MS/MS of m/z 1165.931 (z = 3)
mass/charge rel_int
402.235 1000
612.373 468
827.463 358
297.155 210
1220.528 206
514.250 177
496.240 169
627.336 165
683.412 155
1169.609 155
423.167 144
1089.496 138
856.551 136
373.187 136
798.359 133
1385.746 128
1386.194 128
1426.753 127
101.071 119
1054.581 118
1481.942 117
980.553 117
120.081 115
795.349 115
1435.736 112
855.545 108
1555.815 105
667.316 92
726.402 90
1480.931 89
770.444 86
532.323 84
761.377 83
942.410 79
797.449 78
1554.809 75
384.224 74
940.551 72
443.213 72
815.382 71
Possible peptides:
* (+26)-LTDSALVAMIEIIDLPREAAEKEEAPATTEATA 0.40
* another sequence or form 0.60
What each peak is:
| m/z | ion |
|---|---|
| 443.213 | b4 |
| 514.250 | b5 |
| 627.336 | b6 |
| 726.402 | b7 |
| 496.240 | b5-H2O |

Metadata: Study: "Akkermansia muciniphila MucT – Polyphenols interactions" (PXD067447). Source organism: Akkermansia muciniphila ATCC BAA-835. Conditions of this sample: strain: MucT (ATCC BAA-835); material: cells; medium: basal medium; treatment: vehicle control; time: 21 h. The digestion used trypsin. Instrument: Orbitrap Exploris 480, HCD.